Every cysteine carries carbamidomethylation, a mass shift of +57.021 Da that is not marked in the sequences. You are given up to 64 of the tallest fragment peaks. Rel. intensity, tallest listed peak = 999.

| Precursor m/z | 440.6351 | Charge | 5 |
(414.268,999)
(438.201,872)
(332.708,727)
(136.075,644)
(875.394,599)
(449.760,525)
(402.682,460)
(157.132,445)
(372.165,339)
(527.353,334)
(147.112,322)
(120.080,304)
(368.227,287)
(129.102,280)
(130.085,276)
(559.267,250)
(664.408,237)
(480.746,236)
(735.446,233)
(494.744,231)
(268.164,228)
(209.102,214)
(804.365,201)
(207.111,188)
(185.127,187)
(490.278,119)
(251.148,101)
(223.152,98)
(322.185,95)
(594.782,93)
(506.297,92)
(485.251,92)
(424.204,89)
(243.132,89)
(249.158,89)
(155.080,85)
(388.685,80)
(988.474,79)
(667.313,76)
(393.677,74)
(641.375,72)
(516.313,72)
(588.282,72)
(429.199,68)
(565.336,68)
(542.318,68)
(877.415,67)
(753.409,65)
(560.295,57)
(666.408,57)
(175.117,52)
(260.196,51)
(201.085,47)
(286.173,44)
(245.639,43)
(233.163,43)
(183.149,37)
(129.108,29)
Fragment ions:
332.708 → y6++
136.075 → imm Y
147.112 → y1
120.080 → imm F
368.227 → y7++
129.102 → y1-H2O
130.085 → y1-NH3
664.408 → y6
735.446 → y7
260.196 → y2
Peptide matches:
* KRTVDWALAEYMAFGSLLK (60%)
* another sequence or form (40%)

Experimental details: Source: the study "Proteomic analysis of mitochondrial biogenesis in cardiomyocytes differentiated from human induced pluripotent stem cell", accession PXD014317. Organisms in this study: Homo sapiens and Mus musculus. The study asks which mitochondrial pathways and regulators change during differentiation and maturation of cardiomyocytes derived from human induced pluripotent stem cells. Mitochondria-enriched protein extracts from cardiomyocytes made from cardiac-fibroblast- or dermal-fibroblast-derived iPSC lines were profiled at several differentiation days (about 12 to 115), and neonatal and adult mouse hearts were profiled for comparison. The sample: material: iPSC-derived cardiomyocytes; time: day 40 of differentiation; extract: mitochondria-enriched protein extract. The enzyme used for digestion was trypsin. Spectra from Q Exactive.